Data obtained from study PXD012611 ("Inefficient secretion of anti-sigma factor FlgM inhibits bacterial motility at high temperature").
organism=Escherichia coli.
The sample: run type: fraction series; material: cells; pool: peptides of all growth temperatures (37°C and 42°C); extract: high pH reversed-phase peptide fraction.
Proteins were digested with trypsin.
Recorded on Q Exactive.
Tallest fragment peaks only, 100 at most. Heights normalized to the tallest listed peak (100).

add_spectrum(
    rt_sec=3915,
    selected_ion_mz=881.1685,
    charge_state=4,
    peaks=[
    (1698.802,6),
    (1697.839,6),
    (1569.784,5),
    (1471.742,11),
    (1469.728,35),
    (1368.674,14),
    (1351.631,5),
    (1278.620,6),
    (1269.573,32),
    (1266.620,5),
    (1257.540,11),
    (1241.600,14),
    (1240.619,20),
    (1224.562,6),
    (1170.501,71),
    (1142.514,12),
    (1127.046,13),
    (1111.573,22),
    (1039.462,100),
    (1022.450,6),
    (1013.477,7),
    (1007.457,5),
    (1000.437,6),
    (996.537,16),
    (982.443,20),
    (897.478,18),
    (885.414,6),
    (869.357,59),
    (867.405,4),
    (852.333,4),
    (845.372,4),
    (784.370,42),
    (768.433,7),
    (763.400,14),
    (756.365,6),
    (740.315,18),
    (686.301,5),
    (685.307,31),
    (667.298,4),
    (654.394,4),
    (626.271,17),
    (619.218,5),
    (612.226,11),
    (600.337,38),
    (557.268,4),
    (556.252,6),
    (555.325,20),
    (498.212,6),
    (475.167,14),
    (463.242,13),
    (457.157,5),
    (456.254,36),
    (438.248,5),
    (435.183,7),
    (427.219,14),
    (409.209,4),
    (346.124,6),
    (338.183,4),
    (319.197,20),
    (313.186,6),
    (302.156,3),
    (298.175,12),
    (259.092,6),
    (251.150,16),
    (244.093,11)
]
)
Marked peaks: int(NE) 244.093, b2 251.150, int(EE) 259.092, int(PIS) 298.175, int(NVV) 313.186, y3 319.197, b3 338.183, int(SEE) 346.124, int(PISE) 427.219, b7^2 435.183, y4-H2O 438.248, y4 456.254, int(SEEE) 475.167, b4 498.212, y5 555.325, b5 626.271, y6 654.394, int(PISEEE) 685.307, b6 740.315, y7 768.433, b7-NH3 852.333, b7 869.357, y8 897.478, b8 982.443, y9 996.537, b9 1039.462, y10 1111.573, y20^2 1127.046, a10 1142.514, b10 1170.501, y11 1240.619, b11 1269.573, y12 1368.674, y13 1469.728, y15 1697.839
ID: HISC[Carbamidomethyl]QNEIGMVPISEEEVTQEDVENVVHTAK
P(correct): 99%
Modified residues: carbamidomethylation on C4 | Theoretical neutral mass: 3520.6450 Da | Mass error: -0.0 ppm | Bond coverage: 22 of 30 | Protein match: Cell division protein FtsA (ftsA, P0ABH2) | Residues: 87-117 | Measured neutral mass: 3520.645 Da